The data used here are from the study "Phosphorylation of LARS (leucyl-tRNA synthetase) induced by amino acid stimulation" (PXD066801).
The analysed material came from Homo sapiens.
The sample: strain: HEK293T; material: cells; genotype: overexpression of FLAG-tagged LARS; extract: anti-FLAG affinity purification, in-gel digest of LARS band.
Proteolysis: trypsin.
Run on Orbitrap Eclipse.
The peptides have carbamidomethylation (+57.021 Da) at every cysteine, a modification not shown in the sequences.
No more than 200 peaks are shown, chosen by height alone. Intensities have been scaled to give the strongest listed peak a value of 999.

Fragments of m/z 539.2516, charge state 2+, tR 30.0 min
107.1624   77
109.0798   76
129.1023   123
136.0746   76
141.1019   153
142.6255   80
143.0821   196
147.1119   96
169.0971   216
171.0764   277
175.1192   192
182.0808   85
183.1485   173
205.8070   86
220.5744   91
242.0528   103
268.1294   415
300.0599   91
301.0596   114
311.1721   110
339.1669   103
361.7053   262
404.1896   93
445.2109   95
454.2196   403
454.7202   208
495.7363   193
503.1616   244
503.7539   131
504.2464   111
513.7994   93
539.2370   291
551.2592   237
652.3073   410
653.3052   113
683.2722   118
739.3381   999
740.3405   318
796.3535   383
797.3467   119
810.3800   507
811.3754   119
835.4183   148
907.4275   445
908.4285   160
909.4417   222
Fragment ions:
m/z 175.1192: y1 +R
m/z 404.1896: y3 +ND
m/z 551.2592: y4 +F
m/z 652.3073: y5 +T
m/z 739.3381: y6 +S
m/z 810.3800: y7 +A
m/z 907.4275: y8 +P
m/z 454.2196: y8 2+
m/z 171.0764: b2 +(+26.02)-SG
m/z 268.1294: b3 +P
m/z 339.1669: b4 +A
m/z 445.2109: y8-H2O 2+
m/z 143.0821: a2
m/z 311.1721: a4
m/z 141.1019: internal PA-CO
m/z 169.0971: internal PA
m/z 504.2464: internal PASTF
m/z 454.7202: y8 2+ 13C
m/z 653.3052: y5 13C
m/z 740.3405: y6 13C
m/z 908.4285: y8 13C
Best hit: (+26.02)-SGPASTFNDR [80%]